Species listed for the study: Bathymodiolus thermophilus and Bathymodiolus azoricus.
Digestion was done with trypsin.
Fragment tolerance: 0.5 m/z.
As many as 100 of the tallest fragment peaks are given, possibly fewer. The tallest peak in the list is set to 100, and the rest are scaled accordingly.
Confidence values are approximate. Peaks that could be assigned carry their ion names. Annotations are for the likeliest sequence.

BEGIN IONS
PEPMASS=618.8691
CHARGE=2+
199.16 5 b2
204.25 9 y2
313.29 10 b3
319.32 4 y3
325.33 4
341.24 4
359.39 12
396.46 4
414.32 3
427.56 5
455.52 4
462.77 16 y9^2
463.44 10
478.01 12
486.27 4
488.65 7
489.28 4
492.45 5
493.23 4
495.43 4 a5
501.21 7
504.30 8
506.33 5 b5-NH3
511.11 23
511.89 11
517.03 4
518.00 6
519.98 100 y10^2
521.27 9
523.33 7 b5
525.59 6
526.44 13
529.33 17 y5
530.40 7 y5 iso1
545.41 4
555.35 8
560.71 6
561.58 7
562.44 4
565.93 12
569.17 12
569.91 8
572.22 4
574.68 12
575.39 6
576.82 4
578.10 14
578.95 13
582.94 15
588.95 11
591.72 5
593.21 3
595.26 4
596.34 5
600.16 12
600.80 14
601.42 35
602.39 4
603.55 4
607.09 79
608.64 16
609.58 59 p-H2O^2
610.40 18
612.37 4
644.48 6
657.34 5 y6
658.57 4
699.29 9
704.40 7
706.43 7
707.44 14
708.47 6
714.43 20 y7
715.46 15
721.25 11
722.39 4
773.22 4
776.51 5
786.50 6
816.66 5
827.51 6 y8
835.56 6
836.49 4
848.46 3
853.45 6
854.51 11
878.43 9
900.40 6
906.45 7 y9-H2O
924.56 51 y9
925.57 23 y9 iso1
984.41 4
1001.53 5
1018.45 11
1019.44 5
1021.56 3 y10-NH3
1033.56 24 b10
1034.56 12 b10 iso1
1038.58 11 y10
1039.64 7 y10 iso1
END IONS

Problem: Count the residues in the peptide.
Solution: The peptide has 12 residues.

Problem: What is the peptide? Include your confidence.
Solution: VVNPLGKPIDGK (confidence 0.99)

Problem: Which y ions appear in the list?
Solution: y2, y3, y5, y6, y7, y8, y9 and y10.

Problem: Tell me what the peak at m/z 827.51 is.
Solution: At m/z 827.51: y8, corresponding to the last 8 residues (LGKPIDGK), charge 1+.

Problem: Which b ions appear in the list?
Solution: b2, b3, b5 and b10.

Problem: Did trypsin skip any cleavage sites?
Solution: It has none.